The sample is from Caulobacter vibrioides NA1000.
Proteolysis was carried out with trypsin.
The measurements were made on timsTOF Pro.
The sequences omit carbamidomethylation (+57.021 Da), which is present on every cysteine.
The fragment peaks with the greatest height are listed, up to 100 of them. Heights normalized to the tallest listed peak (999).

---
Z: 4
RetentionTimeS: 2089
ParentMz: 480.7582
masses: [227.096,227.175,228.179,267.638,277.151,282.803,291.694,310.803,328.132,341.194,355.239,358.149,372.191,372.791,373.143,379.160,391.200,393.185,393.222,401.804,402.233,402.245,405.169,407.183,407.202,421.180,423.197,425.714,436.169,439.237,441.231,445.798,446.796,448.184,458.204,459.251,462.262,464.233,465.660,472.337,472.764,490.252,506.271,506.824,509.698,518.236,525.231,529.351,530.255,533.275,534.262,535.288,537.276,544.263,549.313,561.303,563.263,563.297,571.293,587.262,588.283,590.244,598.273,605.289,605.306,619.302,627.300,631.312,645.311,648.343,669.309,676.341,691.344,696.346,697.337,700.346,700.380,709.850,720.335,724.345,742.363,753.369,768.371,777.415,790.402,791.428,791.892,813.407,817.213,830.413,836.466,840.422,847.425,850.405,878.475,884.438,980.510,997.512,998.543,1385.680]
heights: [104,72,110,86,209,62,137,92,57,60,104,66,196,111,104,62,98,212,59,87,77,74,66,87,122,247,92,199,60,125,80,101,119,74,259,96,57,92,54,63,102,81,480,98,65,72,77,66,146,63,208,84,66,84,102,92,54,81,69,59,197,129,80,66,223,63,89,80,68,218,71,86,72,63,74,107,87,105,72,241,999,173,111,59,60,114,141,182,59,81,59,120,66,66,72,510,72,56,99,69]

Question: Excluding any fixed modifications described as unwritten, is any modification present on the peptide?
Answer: No.

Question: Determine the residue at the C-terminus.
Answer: That is arginine (R).

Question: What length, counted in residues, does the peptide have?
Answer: It contains 17 residues.

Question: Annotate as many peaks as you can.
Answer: y3 at 459.251; y4 at 588.283; y5 at 645.311; y6 at 742.363; y7 at 813.407; y7^2 at 407.202; y8 at 884.438; y9 at 997.512; y15^2 at 847.425; b2 at 227.175; y5-H2O at 627.300; y6-H2O at 724.345; y9-H2O^2 at 490.252; y13-H2O^2 at 700.346; int(HLAA) at 393.222; int(PEGH) at 421.180; int(PEGHLA) at 605.306

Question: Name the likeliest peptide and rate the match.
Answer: ILIYPEGHLAAPGEHFR
Match probability: 99%

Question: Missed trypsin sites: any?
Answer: No missed sites.

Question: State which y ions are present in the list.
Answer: y3, y4, y5, y6, y7, y8, y9 and y15.

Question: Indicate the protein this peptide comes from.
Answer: 1-acyl-sn-glycerol-3-phosphate acyltransferase (CCNA_01932, A0A0H3C7S4), residues 149 to 165.